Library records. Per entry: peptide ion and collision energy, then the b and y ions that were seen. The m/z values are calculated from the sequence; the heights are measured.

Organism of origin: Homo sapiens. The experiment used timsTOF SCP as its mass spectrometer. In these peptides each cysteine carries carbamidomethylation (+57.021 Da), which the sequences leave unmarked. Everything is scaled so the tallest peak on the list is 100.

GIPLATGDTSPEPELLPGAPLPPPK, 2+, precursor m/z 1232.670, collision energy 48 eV
1591.8214;11 (b_16)
1478.7373;31 (b_15)
1139.5579;42 (b_12)
1099.6874;23 (y_11)
986.6033;12 (y_10)
913.4625;32 (b_10)
873.5193;17 (y_9)
826.4305;61 (b_9)
776.4665;100 (y_8)
725.3828;49 (b_8)
719.4451;35 (y_7)
648.4079;49 (y_6)
610.3559;42 (b_7)
553.3344;24 (b_6)
452.2867;43 (b_5)
438.2711;99 (y_4)

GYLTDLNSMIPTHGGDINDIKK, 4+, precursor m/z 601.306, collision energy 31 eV
1294.6750;32 (y_12)
1096.5746;52 (y_10)
984.4964;34 (y_18++)
959.5156;12 (y_9)
926.9829;86 (y_17++)
902.4942;42 (y_8)
893.4274;28 (b_17++)
870.4409;34 (y_16++)
864.4098;52 (b_8)
845.4727;52 (y_7)
813.4194;12 (y_15++)
777.3777;34 (b_7)
769.9034;49 (y_14++)
730.4457;72 (y_6)
722.3505;34 (b_13++)
704.3832;73 (y_13++)
647.8411;89 (y_12++)
617.3617;86 (y_5)
599.3148;47 (y_11++)
550.2507;60 (b_5)
548.7909;100 (y_10++)
503.3188;52 (y_4)
435.2238;24 (b_4)
388.2918;55 (y_3)
334.1761;64 (b_3)
309.1845;46 (y_5++)
275.2078;61 (y_2)
221.0921;66 (b_2)

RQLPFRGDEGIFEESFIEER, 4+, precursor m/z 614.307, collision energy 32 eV
1038.4739;52 (y_8)
909.4312;35 (y_7)
855.4948;87 (b_7)
837.9153;65 (b_14++)
780.3887;94 (y_6)
773.3940;71 (b_13++)
708.8727;7 (b_12++)
693.3566;59 (y_5)
642.3722;42 (b_5)
635.3386;95 (b_11++)
578.7965;80 (b_10++)
546.2882;100 (y_4)
433.2041;63 (y_3)
398.2510;84 (b_3)
347.1819;75 (y_5++)
304.1616;62 (y_2)

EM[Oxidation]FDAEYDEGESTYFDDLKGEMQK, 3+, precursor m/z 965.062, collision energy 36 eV
1309.0498;61 (y_22++)
1235.5156;80 (y_21++)
1178.0021;72 (y_20++)
1146.3932;39 (b_9)
1142.4835;47 (y_19++)
1077.9623;48 (y_18++)
996.4306;77 (y_17++)
874.3958;44 (y_15++)
781.3638;63 (y_13++)
739.2603;48 (b_6)
720.3709;41 (y_6)
610.2177;67 (b_5)
605.7922;100 (y_10++)
539.1806;87 (b_4)
532.2581;42 (y_9++)
474.7446;87 (y_8++)
424.1537;63 (b_3)
277.0853;59 (b_2)

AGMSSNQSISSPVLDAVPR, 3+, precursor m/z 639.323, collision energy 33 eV
1050.4520;65 (b_11)
1040.5735;36 (y_10)
866.5094;7 (y_8)
769.4567;36 (y_7)
763.3040;69 (b_8)
676.2719;43 (b_7)
670.3882;47 (y_6)
557.3042;100 (y_5)
548.2133;49 (b_6)
442.2773;47 (y_4)
371.2401;34 (y_3)
347.1384;40 (b_4)
335.6978;88 (y_6++)
272.1717;28 (y_2)

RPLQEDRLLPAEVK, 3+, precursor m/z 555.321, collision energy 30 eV
769.4818;49 (y_7)
759.4254;55 (b_13++)
754.4276;39 (y_13++)
739.3734;62 (b_6)
709.8912;69 (b_12++)
645.3699;22 (b_11++)
624.3464;57 (b_5)
561.3250;64 (b_9++)
543.3137;50 (y_5)
520.8086;63 (y_9++)
495.3038;42 (b_4)
448.2408;100 (b_7++)
446.2609;51 (y_4)
385.2445;60 (y_7++)
367.2452;83 (b_3)
246.1812;42 (y_2)

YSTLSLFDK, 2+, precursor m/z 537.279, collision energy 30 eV
910.4880;42 (y_8)
823.4560;97 (y_7)
722.4083;65 (y_6)
609.3243;82 (y_5)
552.2664;100 (b_5)
522.2922;69 (y_4)
409.2082;81 (y_3)
352.1503;57 (b_3)
262.1397;61 (y_2)
251.1026;94 (b_2)

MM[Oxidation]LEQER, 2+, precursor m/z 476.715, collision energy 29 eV
821.3822;12 (y_6)
778.3110;14 (b_6)
674.3468;100 (y_5)
561.2627;18 (y_4)
521.2098;28 (b_4)
432.2201;18 (y_3)
392.1672;15 (b_3)
304.1616;18 (y_2)
279.0832;17 (b_2)